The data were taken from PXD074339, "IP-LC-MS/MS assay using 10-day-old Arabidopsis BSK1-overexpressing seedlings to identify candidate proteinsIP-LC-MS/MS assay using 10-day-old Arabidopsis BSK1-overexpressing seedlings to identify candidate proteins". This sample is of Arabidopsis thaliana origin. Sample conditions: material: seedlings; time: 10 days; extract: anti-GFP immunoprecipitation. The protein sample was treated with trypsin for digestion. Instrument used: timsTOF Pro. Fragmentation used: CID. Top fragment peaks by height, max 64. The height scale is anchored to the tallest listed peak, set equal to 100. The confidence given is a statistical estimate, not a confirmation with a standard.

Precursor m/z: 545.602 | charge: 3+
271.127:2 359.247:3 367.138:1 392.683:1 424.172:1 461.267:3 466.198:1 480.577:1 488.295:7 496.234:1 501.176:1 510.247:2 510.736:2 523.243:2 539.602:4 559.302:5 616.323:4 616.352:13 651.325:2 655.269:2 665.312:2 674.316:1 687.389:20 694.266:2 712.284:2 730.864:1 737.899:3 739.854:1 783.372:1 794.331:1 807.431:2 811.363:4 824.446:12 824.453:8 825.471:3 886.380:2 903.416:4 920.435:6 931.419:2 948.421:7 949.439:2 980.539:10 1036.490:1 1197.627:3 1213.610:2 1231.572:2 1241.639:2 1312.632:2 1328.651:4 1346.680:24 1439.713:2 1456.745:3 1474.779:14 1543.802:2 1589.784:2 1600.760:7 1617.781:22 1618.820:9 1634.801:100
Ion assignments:
mz,ion
271.127,b2-H2O+
359.247,y3+
367.138,int DNH
466.198,b8-NH3++
488.295,y4+
501.176,b4-NH3+
539.602,p-H2O+++
559.302,y10++
616.323,y11++
616.352,y5+
655.269,b5+
665.312,y12-NH3++
674.316,b12++
687.389,y6+
694.266,b6-H2O+
712.284,b6+
737.899,y13++
794.331,b7-NH3+
807.431,y7-NH3+
811.363,b7+
824.446,y7+
948.421,b8+
980.539,y9+
1213.610,y11-H2O+
1328.651,y12-H2O+
1346.680,y12+
1456.745,y13-H2O+
1474.779,y13+
1634.801,p+
Proposed sequence: C[+57.0215]KDNHGVHAQEALR 99%
Modifications: carbamidomethylation on C1
Formula: C66H107N25O22S
Monoisotopic mass: 1633.7743 Da
Intensity explained: 72%
Cleavages seen: 12 of 13
Neutral mass: 1633.784 Da